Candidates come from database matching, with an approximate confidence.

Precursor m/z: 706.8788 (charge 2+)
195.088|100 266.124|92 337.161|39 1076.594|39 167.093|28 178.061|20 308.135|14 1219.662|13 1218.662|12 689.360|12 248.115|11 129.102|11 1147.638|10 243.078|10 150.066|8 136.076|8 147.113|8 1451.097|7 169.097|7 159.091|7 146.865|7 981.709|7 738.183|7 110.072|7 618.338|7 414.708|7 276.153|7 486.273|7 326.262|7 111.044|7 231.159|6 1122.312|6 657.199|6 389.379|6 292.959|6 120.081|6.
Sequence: GHAAPAIYATLAEK
Conf.: 90%
Modifications: none
Chemical formula: C64H101N17O19
Monoisotopic mass: 1411.7460 Da
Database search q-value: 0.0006
Precursor neutral mass: 1411.743 Da
Order not shown by the fragments: G1-H2, P5-I7, Y8-A12
Ion assignments: 147.113: y1, 276.153: y2, 1076.594: y10, 1147.638: y11, 1218.662: y12, 195.088: b2, 266.124: b3, 337.161: b4, 618.338: b7, 129.102: y1-H2O, 248.115: b3-H2O, 167.093: a2, 169.097: internal AP, 110.072: imm H, 136.076: imm Y, 1219.662: y12 iso1

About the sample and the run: Proteolysis: trypsin. For these measurements the instrument was Q Exactive HF and fragmentation was done by HCD.